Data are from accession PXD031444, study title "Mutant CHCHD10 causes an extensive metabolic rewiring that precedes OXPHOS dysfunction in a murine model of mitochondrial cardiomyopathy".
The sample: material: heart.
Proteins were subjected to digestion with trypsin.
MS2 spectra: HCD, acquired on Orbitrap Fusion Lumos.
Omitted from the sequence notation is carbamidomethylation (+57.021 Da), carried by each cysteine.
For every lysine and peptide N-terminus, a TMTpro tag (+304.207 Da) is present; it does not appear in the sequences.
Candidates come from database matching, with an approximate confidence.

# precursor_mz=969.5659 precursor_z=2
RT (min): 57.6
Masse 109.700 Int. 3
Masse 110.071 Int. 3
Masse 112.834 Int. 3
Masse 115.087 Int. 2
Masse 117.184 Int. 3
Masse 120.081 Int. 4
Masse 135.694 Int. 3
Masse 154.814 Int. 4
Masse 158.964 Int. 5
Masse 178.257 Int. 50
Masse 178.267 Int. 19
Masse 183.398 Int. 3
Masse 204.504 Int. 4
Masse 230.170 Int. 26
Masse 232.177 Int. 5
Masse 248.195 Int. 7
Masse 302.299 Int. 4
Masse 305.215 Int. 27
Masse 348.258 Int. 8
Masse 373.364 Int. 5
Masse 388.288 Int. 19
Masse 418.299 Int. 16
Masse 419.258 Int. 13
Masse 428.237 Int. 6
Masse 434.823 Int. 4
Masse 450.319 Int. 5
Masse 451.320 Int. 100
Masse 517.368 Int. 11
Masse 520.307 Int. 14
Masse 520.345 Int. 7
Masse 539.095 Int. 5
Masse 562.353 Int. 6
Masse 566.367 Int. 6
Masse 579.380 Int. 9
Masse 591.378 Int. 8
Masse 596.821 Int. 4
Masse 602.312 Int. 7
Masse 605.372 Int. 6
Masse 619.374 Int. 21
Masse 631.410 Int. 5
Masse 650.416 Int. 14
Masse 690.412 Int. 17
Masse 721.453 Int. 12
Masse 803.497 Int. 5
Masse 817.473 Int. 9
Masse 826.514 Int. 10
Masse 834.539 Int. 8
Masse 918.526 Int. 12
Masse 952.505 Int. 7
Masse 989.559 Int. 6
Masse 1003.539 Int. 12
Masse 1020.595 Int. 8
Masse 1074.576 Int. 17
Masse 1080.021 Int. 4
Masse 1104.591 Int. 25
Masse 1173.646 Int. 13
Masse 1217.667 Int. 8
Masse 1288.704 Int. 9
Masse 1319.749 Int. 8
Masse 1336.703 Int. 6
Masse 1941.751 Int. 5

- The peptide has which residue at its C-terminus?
  Lysine (K)

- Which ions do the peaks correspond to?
  451.32 -> y1 +K; 579.38 -> y2 +Q; 650.42 -> y3 +A; 721.45 -> y4 +A; 834.54 -> y5 +I; 1020.60 -> y7 +AD; 1319.75 -> y10 +ALD; 419.26 -> b1 +N; 520.31 -> b2 +T; 619.37 -> b3 +V; 690.41 -> b4 +A; 803.50 -> b5 +L; 918.53 -> b6 +D; 989.56 -> b7 +A; 1104.59 -> b8 +D; 1217.67 -> b9 +I; 1288.70 -> b10 +A; 562.35 -> y2-NH3; 591.38 -> a3; 305.22 -> cleaved tag

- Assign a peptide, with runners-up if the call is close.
  NTVALDADIAAQK (confident, 99%)

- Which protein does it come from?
  Very low-density lipoprotein receptor (Vldlr, P98156), residues 470 to 482.